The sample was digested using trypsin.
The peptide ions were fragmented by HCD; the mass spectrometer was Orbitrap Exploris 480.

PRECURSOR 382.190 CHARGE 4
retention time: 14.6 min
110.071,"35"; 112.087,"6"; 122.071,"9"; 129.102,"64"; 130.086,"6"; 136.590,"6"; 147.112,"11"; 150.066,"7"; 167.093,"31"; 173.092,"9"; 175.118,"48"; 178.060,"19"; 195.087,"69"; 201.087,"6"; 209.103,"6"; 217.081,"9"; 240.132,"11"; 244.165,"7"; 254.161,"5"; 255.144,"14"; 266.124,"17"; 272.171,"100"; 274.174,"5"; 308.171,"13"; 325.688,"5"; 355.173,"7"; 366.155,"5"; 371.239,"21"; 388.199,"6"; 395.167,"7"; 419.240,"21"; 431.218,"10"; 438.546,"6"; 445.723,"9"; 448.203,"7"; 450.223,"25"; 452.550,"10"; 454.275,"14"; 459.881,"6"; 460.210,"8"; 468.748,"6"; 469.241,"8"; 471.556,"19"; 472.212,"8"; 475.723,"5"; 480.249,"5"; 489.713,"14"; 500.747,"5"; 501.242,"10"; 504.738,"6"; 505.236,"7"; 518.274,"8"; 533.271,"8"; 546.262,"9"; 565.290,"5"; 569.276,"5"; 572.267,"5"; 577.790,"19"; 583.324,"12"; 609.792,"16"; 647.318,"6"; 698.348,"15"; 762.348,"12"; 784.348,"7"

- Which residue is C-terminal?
  R = arginine.

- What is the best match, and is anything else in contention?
  1) LGHAEQKDEM[+15.9949]VPR (99%)

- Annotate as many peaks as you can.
  Imm-H	110.071
Imm-R-17	112.087
y2(2+)	136.590
y1	175.118
y2-18	254.161
y2-17	255.144
internal-GHA	266.124
y2	272.171
b3	308.171
y3	371.239
internal-GHAE	395.167
b8-18(2+)	431.218
y7(2+)	445.723
y11(3+)	452.550
y4-64	454.275
y12(3+)	471.556
y8-18(2+)	500.747
y4-17	501.242
b9(2+)	504.738
b9(2+) 13C	505.236
y4	518.274
y10-64(2+)	577.790
y10(2+)	609.792
y5	647.318
y6-64	698.348
y6	762.348

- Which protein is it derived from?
  Protein RCC2 (RCC2, Q9P258), residues 362 to 374.

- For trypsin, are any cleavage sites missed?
  The number of missed sites is 1: after K7.

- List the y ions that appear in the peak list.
  y1, y2, y3, y4, y5, y6, y7, y10, y11 and y12.